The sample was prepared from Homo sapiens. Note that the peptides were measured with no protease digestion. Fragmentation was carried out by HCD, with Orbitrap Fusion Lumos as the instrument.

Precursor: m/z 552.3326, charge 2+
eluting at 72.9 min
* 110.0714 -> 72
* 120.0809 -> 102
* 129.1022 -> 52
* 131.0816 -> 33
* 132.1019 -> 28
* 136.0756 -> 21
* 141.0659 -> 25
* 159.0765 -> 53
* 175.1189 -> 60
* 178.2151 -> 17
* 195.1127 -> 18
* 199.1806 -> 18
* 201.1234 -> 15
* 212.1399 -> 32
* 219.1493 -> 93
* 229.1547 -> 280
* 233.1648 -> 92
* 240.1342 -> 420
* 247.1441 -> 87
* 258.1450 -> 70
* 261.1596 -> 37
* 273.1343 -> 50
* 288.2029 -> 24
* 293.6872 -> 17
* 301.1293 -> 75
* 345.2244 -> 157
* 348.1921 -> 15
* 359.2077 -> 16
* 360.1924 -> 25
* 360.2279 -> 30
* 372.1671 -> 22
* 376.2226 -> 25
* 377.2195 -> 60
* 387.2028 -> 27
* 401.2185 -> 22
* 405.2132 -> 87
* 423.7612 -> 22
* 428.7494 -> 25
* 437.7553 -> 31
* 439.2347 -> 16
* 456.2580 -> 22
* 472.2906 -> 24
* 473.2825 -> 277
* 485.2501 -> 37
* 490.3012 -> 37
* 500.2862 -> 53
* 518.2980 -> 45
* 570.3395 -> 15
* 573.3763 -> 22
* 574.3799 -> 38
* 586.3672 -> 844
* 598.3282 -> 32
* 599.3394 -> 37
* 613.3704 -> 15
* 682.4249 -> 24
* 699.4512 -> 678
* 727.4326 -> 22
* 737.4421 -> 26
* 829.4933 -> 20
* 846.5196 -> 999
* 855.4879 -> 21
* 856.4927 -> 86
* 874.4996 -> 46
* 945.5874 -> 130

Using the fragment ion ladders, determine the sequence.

The neutral mass of the precursor (m/z 552.3326, 2+) is 1102.651 Da.

y ladder from the C-terminus, baseline water + proton = 19.018:
y1 175.1189: +156.1011 = R
y2 288.2029: +113.0840 = L/I
y3 345.2244: +57.0215 = G
y4 473.2825: +128.0581 = Q
y5 586.3672: +113.0847 = L/I
y6 699.4512: +113.0840 = L/I
y7 846.5196: +147.0684 = F
y8 945.5874: +99.0678 = V
Going from the last y ion to the whole peptide (MH+): 158.07 = tentatively A + S, or G + T, order unknown

In the b series, reading runs from the N-terminus and begins at a proton (1.007):
b2 159.0765: +158.0692 = tentatively A + S, or G + T, order unknown
b3 258.1450: +99.0685 = V
b4 405.2132: +147.0682 = F
b5 518.2980: +113.0848 = L/I

That gives <158.0692>VFLLQGLR; these steps do not settle the rest. Mass does not tell L from I, so L stands for either.

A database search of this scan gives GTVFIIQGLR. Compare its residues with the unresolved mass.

GT weighs 158.069, for the gap of 158.0692.
Calculated mass 1102.650 Da; observed 1102.651 Da.

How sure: near certain
Fragment ions:
m/z 120.0809: F immonium
m/z 131.0816: a2
m/z 141.0659: b2-H2O
m/z 159.0765: b2
m/z 175.1189: y1
m/z 201.1234: int(TV)
m/z 219.1493: int(VF-CO)
m/z 233.1648: int(FI-CO)
m/z 240.1342: b3-H2O
m/z 247.1441: int(VF)
m/z 258.1450: b3
m/z 261.1596: int(FI)
m/z 288.2029: y2
m/z 293.6872: y5^2
m/z 345.2244: y3
m/z 348.1921: int(TVF)
m/z 360.2279: int(VFI)
m/z 377.2195: a4
m/z 387.2028: b4-H2O
m/z 405.2132: b4
m/z 423.7612: y7^2
m/z 456.2580: y4-NH3
m/z 473.2825: y4
m/z 490.3012: a5
m/z 500.2862: b5-H2O
m/z 518.2980: b5
m/z 586.3672: y5
m/z 613.3704: b6-H2O
m/z 682.4249: y6-NH3
m/z 699.4512: y6
m/z 829.4933: y7-NH3
m/z 846.5196: y7
m/z 945.5874: y8